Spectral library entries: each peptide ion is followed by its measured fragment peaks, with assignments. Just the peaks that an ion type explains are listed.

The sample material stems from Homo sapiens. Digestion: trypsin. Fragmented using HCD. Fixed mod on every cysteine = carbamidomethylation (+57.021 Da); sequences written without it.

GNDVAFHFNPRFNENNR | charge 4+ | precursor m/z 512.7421
m/z 110.0716 (I=0.35) "H immonium"
m/z 120.0809 (I=0.36) "F immonium"
m/z 155.0453 (I=0.26) "b2-NH3"
m/z 172.0720 (I=0.23) "b2"
m/z 175.1181 (I=0.05) "y1"
m/z 187.1077 (I=0.29) "int. DV-CO"
m/z 215.1027 (I=0.09) "int. DV"
m/z 257.1392 (I=0.16) "int. FH-CO"
m/z 270.0718 (I=0.16) "b3-NH3"
m/z 285.1341 (I=0.37) "int. FH"
m/z 356.1709 (I=0.08) "int. AFH"
m/z 403.2023 (I=0.08) "y3"
m/z 482.2318 (I=0.84) "y11+++"
m/z 523.7586 (I=0.23) "y8++"
m/z 531.2551 (I=0.07) "y12+++"
m/z 531.5939 (I=0.08) "y12+++ iso1"
m/z 554.9371 (I=0.17) "y13+++"
m/z 572.2664 (I=0.05) "y9-NH3++"
m/z 580.7823 (I=0.41) "y9++"
m/z 645.8028 (I=0.08) "y10-NH3++"
m/z 654.3148 (I=1.00) "y10++"
m/z 714.3278 (I=0.06) "y11-NH3++"
m/z 722.8445 (I=0.71) "y11++"
m/z 796.3807 (I=0.23) "y12++"
m/z 831.8985 (I=0.08) "y13++"
m/z 1029.4917 (I=0.06) "y8-NH3"
Confidence: 0.99

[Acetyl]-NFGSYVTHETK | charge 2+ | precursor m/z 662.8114
m/z 120.0808 (I=0.29) "F immonium"
m/z 129.0660 (I=0.06) "a1"
m/z 129.1022 (I=0.07) "y1-H2O"
m/z 136.0755 (I=0.06) "Y immonium"
m/z 147.1130 (I=0.06) "y1"
m/z 248.1597 (I=0.09) "y2"
m/z 276.1341 (I=0.44) "a2"
m/z 286.1186 (I=0.16) "b2-H2O"
m/z 287.1017 (I=0.05) "b2-NH3"
m/z 304.1292 (I=0.17) "b2"
m/z 361.1501 (I=0.11) "b3"
m/z 377.2031 (I=0.05) "y3"
m/z 430.1733 (I=0.06) "b4-H2O"
m/z 448.1846 (I=0.06) "b4"
m/z 511.2505 (I=0.06) "y9++"
m/z 514.2623 (I=0.15) "y4"
m/z 584.7845 (I=0.13) "y10++"
m/z 615.3096 (I=0.28) "y5"
m/z 653.8061 (I=0.07) "precursor-H2O++"
m/z 654.2999 (I=0.10) "precursor-NH3++"
m/z 714.3779 (I=0.22) "y6"
m/z 877.4415 (I=0.26) "y7"
m/z 964.4738 (I=0.24) "y8"
m/z 1003.4837 (I=0.08) "y9-H2O"
m/z 1021.4931 (I=1.00) "y9"
m/z 1168.5669 (I=0.06) "y10"
Confidence: 0.99